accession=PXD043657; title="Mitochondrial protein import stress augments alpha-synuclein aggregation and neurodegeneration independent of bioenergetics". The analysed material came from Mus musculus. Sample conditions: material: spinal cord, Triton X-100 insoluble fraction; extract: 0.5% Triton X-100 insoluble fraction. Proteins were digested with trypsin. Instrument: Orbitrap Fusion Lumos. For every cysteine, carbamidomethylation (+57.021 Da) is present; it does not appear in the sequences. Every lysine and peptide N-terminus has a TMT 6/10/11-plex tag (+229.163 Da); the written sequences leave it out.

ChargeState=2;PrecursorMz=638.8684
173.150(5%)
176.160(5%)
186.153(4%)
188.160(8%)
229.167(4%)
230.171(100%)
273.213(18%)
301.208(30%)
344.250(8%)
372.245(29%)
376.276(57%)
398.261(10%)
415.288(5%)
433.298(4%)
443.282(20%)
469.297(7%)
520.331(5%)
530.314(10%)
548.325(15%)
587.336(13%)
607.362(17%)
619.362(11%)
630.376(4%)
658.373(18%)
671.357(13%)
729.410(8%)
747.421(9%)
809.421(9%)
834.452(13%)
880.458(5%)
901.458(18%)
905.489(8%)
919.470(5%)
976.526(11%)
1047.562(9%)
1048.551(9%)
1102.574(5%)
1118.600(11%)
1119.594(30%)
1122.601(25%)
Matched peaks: 230.171 intact tag; 273.213 a1+; 301.208 b1+; 344.250 a2+; 372.245 b2+; 376.276 y1+; 415.288 a3+; 443.282 b3+; 530.314 b4+; 548.325 y3+; 587.336 b5+; 619.362 y4+; 630.376 a6+; 658.373 b6+; 729.410 b7+; 747.421 y6+; 834.452 y7+; 901.458 b9+; 905.489 y8+; 976.526 y9+
Sequence: AAASGAAGDK (0.99)
Mods: only the fixed ones
Chemical formula: C48[13C]8H95N13[15N]2O18
Theoretical neutral mass: 1275.7189 Da
Backbone bonds with an ion: 8 of 9
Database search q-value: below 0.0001
Protein: Cytoskeleton-associated protein 5 (Ckap5, A2AGT5)
Protein positions: 521-530
Organism: Mus musculus
Neutral mass: 1275.722 Da
Order not fixed by the main ion series: G8-D9